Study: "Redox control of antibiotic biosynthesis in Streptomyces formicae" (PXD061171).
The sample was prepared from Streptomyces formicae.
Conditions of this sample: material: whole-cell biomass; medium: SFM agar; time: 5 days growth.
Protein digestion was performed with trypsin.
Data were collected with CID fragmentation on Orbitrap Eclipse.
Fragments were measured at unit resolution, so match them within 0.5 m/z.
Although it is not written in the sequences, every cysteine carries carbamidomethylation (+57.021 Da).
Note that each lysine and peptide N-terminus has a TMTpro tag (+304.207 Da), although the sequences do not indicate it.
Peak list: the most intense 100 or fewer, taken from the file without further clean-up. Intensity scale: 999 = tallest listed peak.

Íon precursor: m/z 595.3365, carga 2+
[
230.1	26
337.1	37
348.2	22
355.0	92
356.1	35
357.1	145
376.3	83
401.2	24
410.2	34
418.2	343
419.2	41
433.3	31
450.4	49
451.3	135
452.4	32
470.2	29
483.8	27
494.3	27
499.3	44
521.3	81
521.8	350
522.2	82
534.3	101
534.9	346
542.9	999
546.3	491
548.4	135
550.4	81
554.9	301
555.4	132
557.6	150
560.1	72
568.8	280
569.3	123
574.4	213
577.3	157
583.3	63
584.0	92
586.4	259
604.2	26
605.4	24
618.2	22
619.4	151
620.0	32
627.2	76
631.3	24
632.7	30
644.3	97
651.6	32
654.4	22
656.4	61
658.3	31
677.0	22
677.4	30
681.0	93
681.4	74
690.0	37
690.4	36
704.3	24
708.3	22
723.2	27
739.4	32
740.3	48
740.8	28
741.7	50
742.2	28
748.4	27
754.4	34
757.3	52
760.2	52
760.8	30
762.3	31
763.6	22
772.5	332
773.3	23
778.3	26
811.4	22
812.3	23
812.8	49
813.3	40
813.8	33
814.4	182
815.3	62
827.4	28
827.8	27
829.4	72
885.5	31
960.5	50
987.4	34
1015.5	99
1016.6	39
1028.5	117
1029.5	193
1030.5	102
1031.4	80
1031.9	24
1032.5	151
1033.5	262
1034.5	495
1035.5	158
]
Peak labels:
348.2	a1
376.3	b1
401.2	y3-17
418.2	y3
419.2	y3 isotope
433.3	b2
546.3	b3
586.4	precursor-18^2
644.3	y5
739.4	y6-18
740.3	y6-17
754.4	b5-18
757.3	y6
772.5	b5
773.3	b5 isotope
814.4	y7
815.3	y7 isotope
829.4	b6
1015.5	b7
1016.6	b7 isotope
Best hit: AGLPEGWR (prob. 0.99)
Modifications: only the fixed ones | Elemental formula: C48[13C]7H85N13[15N]2O14 | Precursor error: +0.7 ppm | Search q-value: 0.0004 | Protein: Beta-lactamase (KY5_5681c, A0A291QG68) | Residues: 236-243 | Protein's organism: Streptomyces formicae | Precursor neutral mass: 1188.658 Da | Residues the ladder does not order: P4-E5